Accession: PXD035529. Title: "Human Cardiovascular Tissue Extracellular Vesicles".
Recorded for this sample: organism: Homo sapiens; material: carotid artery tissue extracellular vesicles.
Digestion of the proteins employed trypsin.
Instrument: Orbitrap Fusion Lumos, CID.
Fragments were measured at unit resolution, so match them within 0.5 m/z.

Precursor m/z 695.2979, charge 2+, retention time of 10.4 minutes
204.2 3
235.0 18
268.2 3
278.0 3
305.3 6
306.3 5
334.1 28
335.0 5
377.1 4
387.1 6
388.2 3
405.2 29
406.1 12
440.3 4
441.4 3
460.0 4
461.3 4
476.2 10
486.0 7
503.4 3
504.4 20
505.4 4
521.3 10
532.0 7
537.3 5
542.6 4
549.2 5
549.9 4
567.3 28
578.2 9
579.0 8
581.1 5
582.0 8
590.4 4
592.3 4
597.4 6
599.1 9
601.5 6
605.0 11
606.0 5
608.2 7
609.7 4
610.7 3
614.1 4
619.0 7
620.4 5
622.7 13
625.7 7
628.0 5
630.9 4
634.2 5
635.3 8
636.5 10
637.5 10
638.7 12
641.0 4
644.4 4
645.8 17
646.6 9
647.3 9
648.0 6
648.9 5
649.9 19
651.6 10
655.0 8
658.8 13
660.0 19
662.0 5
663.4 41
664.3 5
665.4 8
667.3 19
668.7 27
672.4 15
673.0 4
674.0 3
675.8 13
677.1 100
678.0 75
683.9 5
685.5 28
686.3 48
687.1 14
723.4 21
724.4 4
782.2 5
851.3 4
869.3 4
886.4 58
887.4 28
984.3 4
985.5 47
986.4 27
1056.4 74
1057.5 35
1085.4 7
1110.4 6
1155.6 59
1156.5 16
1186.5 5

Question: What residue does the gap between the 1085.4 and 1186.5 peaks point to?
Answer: Difference 101.1, in line with threonine (T) (residue mass 101.0).

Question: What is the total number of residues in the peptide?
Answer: The peptide is 13 residues long.

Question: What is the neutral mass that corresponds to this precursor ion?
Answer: 1388.581 Da; that is (m/z − 1.00728) times 2.

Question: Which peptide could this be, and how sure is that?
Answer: SM[Oxidation]VAVM[Dioxidation]DSDTTGK
Estimated probability: 90%

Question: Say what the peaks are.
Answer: 204.2 [y2]; 235.0 [b2]; 305.3 [y3]; 334.1 [b3]; 387.1 [b4-H2O]; 405.2 [b4]; 504.4 [b5]; 505.4 [b5 iso1]; 521.3 [y5]; 590.4 [y6-H2O]; 667.3 [b6]; 686.3 [precursor-H2O²⁺]; 723.4 [y7]; 724.4 [y7 iso1]; 851.3 [b8-H2O]; 886.4 [y8]; 887.4 [y8 iso1]; 984.3 [b9]; 985.5 [y9]; 986.4 [y9 iso1]; 1056.4 [y10]; 1057.5 [y10 iso1]; 1085.4 [b10]; 1155.6 [y11]; 1156.5 [y11 iso1]; 1186.5 [b11]

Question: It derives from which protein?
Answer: Calpain small subunit 1 (CAPNS1, P04632, Homo sapiens), residues 146 to 158.

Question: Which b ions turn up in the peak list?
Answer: b2, b3, b4, b5, b6, b9, b10 and b11.

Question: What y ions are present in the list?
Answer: y2, y3, y5, y7, y8, y9, y10 and y11.

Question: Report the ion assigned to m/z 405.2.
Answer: m/z 405.2 is b4: the first 4 residues (SMVA), charge 1+.